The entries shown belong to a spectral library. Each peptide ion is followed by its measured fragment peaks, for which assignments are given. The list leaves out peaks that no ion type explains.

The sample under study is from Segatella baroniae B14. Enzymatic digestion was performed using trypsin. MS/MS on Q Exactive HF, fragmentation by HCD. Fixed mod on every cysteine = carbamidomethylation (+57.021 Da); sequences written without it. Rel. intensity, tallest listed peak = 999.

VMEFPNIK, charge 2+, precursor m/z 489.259
-----
70.0656  187 [immonium P]
72.0813  999 [immonium V]
84.0448  47 [immonium E-18]
84.0812  139 [immonium K-17]
86.0968  482 [immonium L/I]
87.0554  34 [immonium N]
102.0549  41 [immonium E]
104.0531  180 [immonium M]
120.0809  172 [immonium F]
129.1021  209 [y1-18]
130.0862  89 [y1-17]
147.1126  149 [y1]
203.1209  930 [a2]
212.1026  250 [internal PN]
231.1149  188 [b2]
233.0945  79 [internal ME-28]
260.1967  90 [y2]
261.0902  96 [internal ME]
325.1870  163 [internal PNI]
357.2126  36 [y3-17]
359.1695  46 [internal FPN]
360.1573  48 [b3]
374.2379  61 [y3]
454.2682  87 [y4-17]
471.2925  790 [y4]
618.3599  353 [y5]
729.3915  138 [y6-18]
747.4022  407 [y6]
878.4461  161 [y7]
-----
How sure: very strong

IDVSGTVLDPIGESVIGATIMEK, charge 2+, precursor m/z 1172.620
-----
229.1187  41 [b2]
276.1549  38 [y2]
328.1876  68 [b3]
345.1748  55 [internal VSGT]
397.2076  68 [b4-18]
407.1958  103 [y3]
520.2875  49 [y4]
555.2770  239 [b6-18]
573.2878  145 [b6]
583.3060  45 [internal PIGESV]
621.3293  106 [y5]
644.3578  45 [a7]
654.3463  210 [b7-18]
672.3546  166 [b7]
692.3685  52 [y6]
749.3881  388 [y7]
767.4294  38 [b8-18]
785.4393  47 [b8]
862.4713  196 [y8]
882.4612  70 [b9-18]
900.4755  88 [b9]
961.5356  57 [y9]
1048.5751  156 [y10]
1177.6261  58 [y11]
1234.6342  353 [y12]
1347.7107  45 [y13]
1426.7665  48 [y14-18]
1444.7708  999 [y14]
1559.7990  341 [y15]
1672.8828  318 [y16]
1771.9536  87 [y17]
-----
How sure: very strong

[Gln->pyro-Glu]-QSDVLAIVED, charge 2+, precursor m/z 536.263
-----
84.0449  172 [a1]
86.0969  329 [immonium L/I]
88.0398  308 [immonium D]
102.0553  209 [immonium E]
116.0344  140 [y1-18]
134.0448  832 [y1]
157.1336  107 [internal LA-28]
171.0766  28 [a2]
181.0606  66 [b2-18]
185.1283  330 [internal LA]
185.1647  127 [internal VL-28]
199.0712  74 [b2]
201.1232  180 [internal VE-28]
213.1596  111 [internal VL]
229.1181  424 [internal VE]
245.0766  962 [y2-18]
263.0870  192 [y2]
284.1966  149 [internal VLA]
296.0880  39 [b3-18]
298.2122  242 [internal LAI]
314.0981  148 [b3]
328.1875  21 [internal DVL]
342.2023  62 [internal IVE]
344.1441  51 [y3-18]
362.1551  133 [y3]
385.1714  748 [a4]
395.1570  14 [b4-18]
397.2808  60 [internal VLAI]
399.2204  34 [internal DVLA]
413.1665  999 [b4]
413.2368  77 [internal AIVE]
475.2424  21 [y4]
498.2575  75 [a5]
508.2378  33 [b5-18]
526.2504  851 [b5]
569.2919  18 [a6]
579.2762  36 [b6-18]
597.2875  685 [b6]
710.3709  59 [b7]
-----
How sure: very strong

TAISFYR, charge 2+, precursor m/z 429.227
-----
74.0608  67 [a1]
86.0971  999 [immonium L/I]
120.0812  225 [immonium F]
136.0760  25 [immonium Y]
145.0974  324 [a2]
158.0930  19 [y1-17]
173.0924  175 [b2]
173.1279  14 [internal IS-28]
175.1192  82 [y1]
183.1127  25 [internal IS-18]
201.1237  271 [internal IS]
321.1563  44 [y2-17]
338.1826  13 [y2]
485.2523  48 [y3]
572.2835  240 [y4]
685.3676  136 [y5]
756.4048  23 [y6]
-----
How sure: strong

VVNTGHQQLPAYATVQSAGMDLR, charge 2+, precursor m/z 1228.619
-----
175.1187  37 [y1]
288.2025  338 [y2]
410.2389  29 [internal QLPA]
580.3194  102 [a6]
591.2903  61 [y5]
608.3143  156 [b6]
662.3271  42 [y6]
736.3726  195 [b7]
749.3600  77 [y7]
847.4061  45 [b8-17]
864.4312  306 [b8]
877.4174  90 [y8]
949.5212  88 [a9]
959.5032  37 [b9-18]
960.4926  63 [b9-17]
976.4886  52 [y9]
977.5136  463 [b9]
993.4935  62 [y18^2+]
1072.5299  29 [y20^2+]
1077.5360  94 [y10]
1129.5558  56 [y21^2+]
1145.6060  38 [b11]
1148.5712  121 [y11]
1220.1090  164 [p-17^2+]
1308.6694  39 [b12]
1311.6360  81 [y12]
1379.7111  34 [b13]
1382.6693  45 [y13]
1462.7087  40 [y14-17]
1479.7250  999 [y14]
1592.8090  215 [y15]
1703.8370  56 [y16-17]
1720.8685  169 [y16]
1848.9344  141 [y17]
2169.0386  60 [b21]
-----
How sure: very strong